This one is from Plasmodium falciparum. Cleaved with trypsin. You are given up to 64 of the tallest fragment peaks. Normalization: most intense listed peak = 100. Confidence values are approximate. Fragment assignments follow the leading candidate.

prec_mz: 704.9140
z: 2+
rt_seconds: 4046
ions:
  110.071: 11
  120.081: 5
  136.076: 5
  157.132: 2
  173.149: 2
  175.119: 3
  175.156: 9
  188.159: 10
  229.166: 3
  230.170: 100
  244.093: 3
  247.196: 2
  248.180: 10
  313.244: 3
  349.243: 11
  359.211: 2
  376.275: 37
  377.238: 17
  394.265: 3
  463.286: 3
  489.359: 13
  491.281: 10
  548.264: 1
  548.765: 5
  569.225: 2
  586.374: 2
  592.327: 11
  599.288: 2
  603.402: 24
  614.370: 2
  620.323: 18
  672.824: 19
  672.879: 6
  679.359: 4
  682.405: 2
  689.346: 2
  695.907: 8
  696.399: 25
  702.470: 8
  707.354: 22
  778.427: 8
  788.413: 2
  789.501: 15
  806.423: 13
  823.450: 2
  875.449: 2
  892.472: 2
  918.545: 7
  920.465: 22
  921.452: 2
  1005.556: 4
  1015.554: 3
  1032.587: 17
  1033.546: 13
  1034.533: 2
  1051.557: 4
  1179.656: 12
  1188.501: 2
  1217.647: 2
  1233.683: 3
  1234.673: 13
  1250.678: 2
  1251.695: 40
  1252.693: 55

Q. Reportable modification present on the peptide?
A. Yes, list a TMT 6/10/11-plex tag on the N-terminus and a TMT 6/10/11-plex tag on K8.

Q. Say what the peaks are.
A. 376.275 [y1 +K(+229.16)] | 489.359 [y2 +L] | 603.402 [y3 +N] | 702.470 [y4 +V] | 789.501 [y5 +S] | 918.545 [y6 +E] | 1032.587 [y7 +N] | 377.238 [b1 +(+229.16)-F] | 491.281 [b2 +N] | 620.323 [b3 +E] | 707.354 [b4 +S] | 806.423 [b5 +V] | 920.465 [b6 +N] | 1033.546 [b7 +L] | 586.374 [y3-NH3] | 689.346 [b4-H2O] | 788.413 [b5-H2O] | 349.243 [a1] | 463.286 [a2] | 592.327 [a3] | 679.359 [a4] | 778.427 [a5] | 892.472 [a6] | 1005.556 [a7] | 695.907 [parent-H2O^2+] | 696.399 [parent-NH3^2+] | 244.093 [int NE] | 120.081 [imm(F)] | 230.170 [cleaved tag]

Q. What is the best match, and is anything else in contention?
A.
  (+229.16)-FNESVNLK(+229.16) (confidence 0.99)

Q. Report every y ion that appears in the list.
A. y1, y2, y3, y4, y5, y6 and y7.

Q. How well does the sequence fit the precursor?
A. Compared with the calculated m/z (704.9137), the error amounts to +0.5 ppm.